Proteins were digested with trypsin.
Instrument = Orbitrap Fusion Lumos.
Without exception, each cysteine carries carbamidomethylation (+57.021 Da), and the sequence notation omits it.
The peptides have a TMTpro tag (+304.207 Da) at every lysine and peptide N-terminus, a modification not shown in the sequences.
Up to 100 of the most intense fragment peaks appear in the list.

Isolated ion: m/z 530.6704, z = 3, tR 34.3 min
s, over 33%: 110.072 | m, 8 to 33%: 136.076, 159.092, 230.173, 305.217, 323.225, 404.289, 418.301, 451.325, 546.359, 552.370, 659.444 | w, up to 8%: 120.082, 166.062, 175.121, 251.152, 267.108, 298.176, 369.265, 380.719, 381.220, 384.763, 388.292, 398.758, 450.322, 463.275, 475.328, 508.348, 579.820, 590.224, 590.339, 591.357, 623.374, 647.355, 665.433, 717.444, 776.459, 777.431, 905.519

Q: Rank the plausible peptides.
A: LQLHELTK [near certain, 99%]

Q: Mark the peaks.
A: 110.072 is immonium H; 659.444 is b3; 546.359 is b2; 451.325 is y1; 418.301 is b1; 552.370 is y2; 305.217 is cleaved tag; 463.275 is b5^2; 398.758 is b4^2; 267.108 is int HE; 251.152 is int LH